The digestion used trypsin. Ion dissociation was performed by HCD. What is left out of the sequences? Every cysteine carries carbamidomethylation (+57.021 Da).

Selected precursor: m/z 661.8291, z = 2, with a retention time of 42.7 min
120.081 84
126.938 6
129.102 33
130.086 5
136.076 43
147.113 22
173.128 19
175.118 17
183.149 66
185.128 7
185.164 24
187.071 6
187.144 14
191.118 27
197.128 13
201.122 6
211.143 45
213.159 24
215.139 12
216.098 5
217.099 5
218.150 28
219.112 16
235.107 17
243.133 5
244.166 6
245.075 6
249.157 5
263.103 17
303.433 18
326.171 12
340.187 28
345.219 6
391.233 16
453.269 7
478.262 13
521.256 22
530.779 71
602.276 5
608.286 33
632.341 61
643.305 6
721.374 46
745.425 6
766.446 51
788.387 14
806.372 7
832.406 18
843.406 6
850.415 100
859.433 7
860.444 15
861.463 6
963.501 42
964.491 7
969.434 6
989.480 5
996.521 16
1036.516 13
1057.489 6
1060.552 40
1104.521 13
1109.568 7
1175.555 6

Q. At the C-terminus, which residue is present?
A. K = lysine.

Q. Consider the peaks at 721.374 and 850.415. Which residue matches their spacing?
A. Measured gap 129.041 versus residue mass 129.043: a match to glutamate (E).

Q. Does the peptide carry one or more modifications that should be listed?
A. Nope.

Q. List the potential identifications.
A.
  FDPLELSSTDAK: very high, 99%

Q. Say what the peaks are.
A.
120.081	imm. F
129.102	y1-H2O
130.086	y1-NH3
147.113	y1
183.149	int. PL-CO
187.071	int. DA
201.122	y2-NH3
211.143	int. PL
215.139	int. LE-CO
218.150	y2
235.107	a2
243.133	int. LE
263.103	b2
326.171	int. DPL
340.187	int. PLE
453.269	int. PLEL
521.256	y5
530.779	y10²⁺
602.276	b5
608.286	y6
721.374	y7
832.406	y8-H2O
850.415	y8
963.501	y9
1060.552	y10

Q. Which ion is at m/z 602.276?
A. The peak at m/z 602.276 is the ion b5, which here means the first 5 residues (FDPLE), charge 1+.

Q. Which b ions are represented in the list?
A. b2 and b5.